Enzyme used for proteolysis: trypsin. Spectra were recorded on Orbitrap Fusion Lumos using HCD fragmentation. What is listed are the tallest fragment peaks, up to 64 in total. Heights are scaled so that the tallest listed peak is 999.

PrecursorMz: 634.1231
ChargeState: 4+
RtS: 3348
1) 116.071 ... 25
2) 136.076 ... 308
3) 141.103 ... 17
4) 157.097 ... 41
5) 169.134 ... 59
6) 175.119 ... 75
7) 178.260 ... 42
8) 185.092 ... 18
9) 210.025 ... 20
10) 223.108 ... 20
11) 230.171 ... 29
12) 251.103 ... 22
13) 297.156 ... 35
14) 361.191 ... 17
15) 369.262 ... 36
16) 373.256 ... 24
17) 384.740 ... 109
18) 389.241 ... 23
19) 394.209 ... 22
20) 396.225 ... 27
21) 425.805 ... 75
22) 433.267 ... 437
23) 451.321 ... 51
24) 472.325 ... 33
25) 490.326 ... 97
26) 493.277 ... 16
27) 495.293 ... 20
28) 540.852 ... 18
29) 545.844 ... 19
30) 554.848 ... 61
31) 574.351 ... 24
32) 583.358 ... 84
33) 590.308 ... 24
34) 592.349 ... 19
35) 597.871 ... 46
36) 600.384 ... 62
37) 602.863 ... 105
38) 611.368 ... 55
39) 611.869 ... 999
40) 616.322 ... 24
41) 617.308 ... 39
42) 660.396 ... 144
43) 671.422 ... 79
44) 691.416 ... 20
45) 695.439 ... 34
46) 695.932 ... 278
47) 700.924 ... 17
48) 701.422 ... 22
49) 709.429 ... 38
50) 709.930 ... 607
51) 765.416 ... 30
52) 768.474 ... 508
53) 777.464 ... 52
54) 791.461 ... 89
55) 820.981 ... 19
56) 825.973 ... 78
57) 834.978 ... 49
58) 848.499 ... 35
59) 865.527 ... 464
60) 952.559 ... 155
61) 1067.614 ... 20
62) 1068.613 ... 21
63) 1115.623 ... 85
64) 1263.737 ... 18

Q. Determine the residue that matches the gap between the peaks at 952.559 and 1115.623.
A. The separation is 163.064, consistent with tyrosine (Y) at residue mass 163.063.

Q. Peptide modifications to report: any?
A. Yes, a TMTpro tag on the N-terminus and a TMTpro tag on K1.

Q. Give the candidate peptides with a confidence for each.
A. [TMTpro]-K[TMTpro]LEEGGPVYSPPAQVVVR
Assignment confidence: 0.99

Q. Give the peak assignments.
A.
136.08,imm Y
157.10,int SP-CO
175.12,y1
185.09,int SP
223.11,int YS-CO
251.10,int YS
297.16,int PAQ
369.26,b1 2+
373.26,y3
384.74,y7 2+
394.21,int PPAQ
396.23,int PAQV
425.81,b2 2+
433.27,y8 2+
472.33,y4
490.33,b3 2+
493.28,int PPAQV
495.29,int PAQVV
545.84,b4-H2O 2+
554.85,b4 2+
574.35,b5-H2O 2+
583.36,b5 2+
592.35,int PPAQVV
600.38,y5
602.86,b6-H2O 2+
611.87,b6 2+
660.40,b7 2+
671.42,y6
700.92,b8-H2O 2+
701.42,b8-NH3 2+
709.93,b8 2+
768.47,y7
791.46,b9 2+
825.97,b10-H2O 2+
834.98,b10 2+
848.50,y8-NH3
865.53,y8
952.56,y9
1115.62,y10

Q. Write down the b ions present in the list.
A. b1, b2, b3, b4, b5, b6, b7, b8, b9 and b10.

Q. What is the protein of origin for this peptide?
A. Mitochondrial proton/calcium exchanger protein (Letm1, Q9Z2I0), residues 132 to 149.